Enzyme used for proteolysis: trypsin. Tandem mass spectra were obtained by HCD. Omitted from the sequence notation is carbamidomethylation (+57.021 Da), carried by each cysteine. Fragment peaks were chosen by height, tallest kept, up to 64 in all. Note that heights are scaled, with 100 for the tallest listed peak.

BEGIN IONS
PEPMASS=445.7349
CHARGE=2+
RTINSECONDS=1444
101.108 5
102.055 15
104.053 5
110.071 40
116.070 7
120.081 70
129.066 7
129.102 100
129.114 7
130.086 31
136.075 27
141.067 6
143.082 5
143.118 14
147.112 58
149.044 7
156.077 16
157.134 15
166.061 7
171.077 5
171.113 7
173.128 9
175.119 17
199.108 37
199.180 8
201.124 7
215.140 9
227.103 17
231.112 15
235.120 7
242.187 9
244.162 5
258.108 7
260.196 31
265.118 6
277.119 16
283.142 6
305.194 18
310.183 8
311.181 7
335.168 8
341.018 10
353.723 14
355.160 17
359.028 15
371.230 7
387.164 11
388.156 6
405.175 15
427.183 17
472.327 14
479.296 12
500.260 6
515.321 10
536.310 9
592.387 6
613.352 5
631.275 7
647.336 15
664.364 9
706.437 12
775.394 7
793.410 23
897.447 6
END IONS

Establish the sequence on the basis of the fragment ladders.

The 2+ precursor at m/z 445.7349 corresponds to a neutral mass of 889.455 Da.

Here is the y series, read from the C-terminus and starting from water plus a proton (19.018):
y1 147.112: +128.094 = K
y2 260.196: +113.084 = L/I
y4 536.310: +276.114 = a gap consistent with E + F
y5 664.364: +128.054 = Q
y6 793.410: +129.046 = E
Subtract the last y ion from the whole peptide (MH+): 97.05 = P

Starting from a proton (1.007), the b series reads from the N-terminus:
b2 227.103: +226.096 = a gap consistent with E + P
b3 355.160: +128.057 = Q
b5 631.275: +276.115 = a gap consistent with E + F
(MH+ - H2O) less the final b ion: 241.18 = a gap consistent with K + L/I

The steps fix PEQ<276.115>LK, where a mass stands for residues that they leave open. L = Leu or Ile.

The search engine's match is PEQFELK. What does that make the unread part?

276.115: FE, 276.111 by calculation
Its calculated mass is 889.455 Da, and the precursor gives 889.455.

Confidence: secure
Assigned peaks:
129.10: y1-H2O
120.08: imm F
147.11: y1
199.11: a2
130.09: y1-NH3
260.20: y2
793.41: y6
355.16: b3
227.10: b2
405.18: internal EQF
102.06: imm E
647.34: y5-NH3
387.16: internal EQF-H2O
242.19: y2-H2O
664.36: y5
536.31: y4
631.28: b5
775.39: y6-H2O
371.23: y3-H2O
101.11: imm K